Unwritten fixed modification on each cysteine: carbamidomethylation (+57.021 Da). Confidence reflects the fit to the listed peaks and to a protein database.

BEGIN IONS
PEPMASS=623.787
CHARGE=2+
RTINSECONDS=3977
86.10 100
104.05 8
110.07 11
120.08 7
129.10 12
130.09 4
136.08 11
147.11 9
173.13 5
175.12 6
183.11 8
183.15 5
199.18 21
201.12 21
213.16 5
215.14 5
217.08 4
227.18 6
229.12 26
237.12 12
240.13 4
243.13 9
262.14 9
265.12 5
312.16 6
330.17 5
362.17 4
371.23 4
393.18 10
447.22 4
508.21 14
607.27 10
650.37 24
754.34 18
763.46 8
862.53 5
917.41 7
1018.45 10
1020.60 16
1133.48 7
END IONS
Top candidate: IDTYFVDMDK
Confidence: confident
Modified residues: none
Formula: C56H83N11O19S
Backbone bonds with an ion: 9 of 9
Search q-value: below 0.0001
Protein match: Succinate dehydrogenase iron-sulfur subunit (sdhB, Q59662)
Neutral mass: 1245.559 Da
Residues the ladder does not order: none
Peak assignments:
* 86.10 = imm. L/I
* 104.05 = imm. M
* 120.08 = imm. F
* 129.10 = y1-18
* 130.09 = y1-17
* 136.08 = imm. Y
* 147.11 = y1
* 201.12 = a2
* 217.08 = DT internal
* 229.12 = b2
* 237.12 = TY-28 internal
* 262.14 = y2
* 265.12 = TY internal
* 312.16 = b3-18
* 330.17 = b3
* 362.17 = FVD internal
* 393.18 = y3
* 508.21 = y4
* 607.27 = y5
* 754.34 = y6
* 917.41 = y7
* 1018.45 = y8
* 1133.48 = y9

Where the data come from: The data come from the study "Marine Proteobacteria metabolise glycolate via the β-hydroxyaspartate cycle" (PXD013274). The specimen is from Paracoccus denitrificans PD1222. Recorded for this sample: strain: PD1222; material: cells; time: mid-exponential phase; extract: SDS lysate, tryptic peptides (SP3). Digestion protease: trypsin. The mass spectrometer was Q Exactive.